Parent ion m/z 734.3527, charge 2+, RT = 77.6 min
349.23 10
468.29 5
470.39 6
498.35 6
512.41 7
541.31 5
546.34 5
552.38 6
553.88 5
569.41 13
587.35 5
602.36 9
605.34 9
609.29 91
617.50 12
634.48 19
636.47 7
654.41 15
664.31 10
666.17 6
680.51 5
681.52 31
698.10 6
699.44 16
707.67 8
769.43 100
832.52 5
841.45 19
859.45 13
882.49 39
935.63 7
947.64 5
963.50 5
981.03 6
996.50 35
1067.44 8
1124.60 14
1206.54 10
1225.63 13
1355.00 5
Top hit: LETQNLC[Carbamidomethyl]PYSSR
Reliability: firm
Close rivals: n/a
Monoisotopic mass: 1466.6824 Da | Error: +5.8 ppm | Intensity explained: 69% | Bonds covered: 9 of 11 | Observed mass: 1466.691 Da
Fragment matches:
y3 349.23
y4 512.41
y9-H2O 2+ 553.88
b5-NH3 569.41
y5 609.29
b6-H2O 681.52
b6 699.44
y6 769.43
b7-H2O 841.45
b7 859.45
y7 882.49
y8 996.50
y9 1124.60
b10 1206.54
y10 1225.63

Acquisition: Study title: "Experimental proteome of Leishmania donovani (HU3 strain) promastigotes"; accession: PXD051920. The sample was sourced from Leishmania donovani. Sample details: strain: HU3; material: promastigote cells; time: mid-logarithmic growth phase; medium: RPMI with 10% fetal bovine serum and hemin. Peptides were generated by digestion with trypsin. The spectra were recorded on LTQ Orbitrap Velos. Low-resolution MS/MS; allow 0.5 m/z on fragment masses.